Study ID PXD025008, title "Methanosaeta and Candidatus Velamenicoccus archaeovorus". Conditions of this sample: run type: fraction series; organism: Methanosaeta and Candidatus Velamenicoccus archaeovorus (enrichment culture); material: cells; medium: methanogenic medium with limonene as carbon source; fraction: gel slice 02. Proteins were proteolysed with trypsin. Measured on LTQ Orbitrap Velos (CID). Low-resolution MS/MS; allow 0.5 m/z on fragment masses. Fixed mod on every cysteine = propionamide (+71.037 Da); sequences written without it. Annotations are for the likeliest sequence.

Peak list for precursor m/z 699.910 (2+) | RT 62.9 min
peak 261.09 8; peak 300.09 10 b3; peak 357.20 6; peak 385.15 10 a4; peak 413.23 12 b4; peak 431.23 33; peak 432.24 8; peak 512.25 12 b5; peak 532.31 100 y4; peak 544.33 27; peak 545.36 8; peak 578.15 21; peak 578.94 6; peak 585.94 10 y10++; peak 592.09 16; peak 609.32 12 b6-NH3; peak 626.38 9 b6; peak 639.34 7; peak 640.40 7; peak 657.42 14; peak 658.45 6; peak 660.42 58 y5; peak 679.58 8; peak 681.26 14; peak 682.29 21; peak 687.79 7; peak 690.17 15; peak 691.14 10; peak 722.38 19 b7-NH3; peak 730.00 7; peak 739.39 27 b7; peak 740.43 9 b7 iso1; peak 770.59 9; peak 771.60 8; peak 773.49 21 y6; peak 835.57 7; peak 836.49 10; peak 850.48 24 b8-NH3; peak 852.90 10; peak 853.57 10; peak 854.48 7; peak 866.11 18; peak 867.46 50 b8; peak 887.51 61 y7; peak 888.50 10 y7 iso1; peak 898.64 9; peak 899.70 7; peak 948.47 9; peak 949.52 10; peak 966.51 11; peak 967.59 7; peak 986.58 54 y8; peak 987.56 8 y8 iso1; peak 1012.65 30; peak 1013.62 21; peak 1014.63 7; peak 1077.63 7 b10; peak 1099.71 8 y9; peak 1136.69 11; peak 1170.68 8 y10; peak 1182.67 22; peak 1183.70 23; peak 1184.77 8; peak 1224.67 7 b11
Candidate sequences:
#1 VEAIVNLQPIFR (confidence 99%)
Molecular formula: C65H107N17O17 | Calculated monoisotopic mass: 1397.8031 Da | Stretches of unproven order: V1-E2, P9-I10